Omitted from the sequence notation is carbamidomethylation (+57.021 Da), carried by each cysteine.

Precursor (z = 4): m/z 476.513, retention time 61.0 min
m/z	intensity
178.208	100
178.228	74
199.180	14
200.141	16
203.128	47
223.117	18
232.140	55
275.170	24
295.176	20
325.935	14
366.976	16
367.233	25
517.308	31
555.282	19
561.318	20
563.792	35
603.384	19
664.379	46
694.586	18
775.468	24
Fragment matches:
mz,ion
275.170,y3
517.308,y4
664.379,y5
563.792,b10++
200.141,y2-H2O
555.282,b10-NH3++
Putative IDs:
1. KKSPNELVDDLFK[GG]GAK | fairly high, 90%
Modified residues: a diglycine remnant of ubiquitin on K13; Monoisotopic mass: 1902.0211 Da; Intensity explained: 27%; Cleavages seen: 4 of 15; From protein: NSFL1 cofactor p47 (NSFL1C, Q9UNZ2); Residues: 112-127; Taxon: Homo sapiens

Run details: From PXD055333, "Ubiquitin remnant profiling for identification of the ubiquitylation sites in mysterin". Sample organism: Homo sapiens. Recorded for this sample: strain: HEK293T; material: cells; genotype: mysterin RING finger and ATPase mutant (H4014N/K2426A/K2775A) overexpression; extract: K-ε-GG ubiquitin remnant peptide enrichment. Proteolysis was carried out with trypsin. Mass spectrometer Orbitrap Fusion Lumos, fragmentation HCD.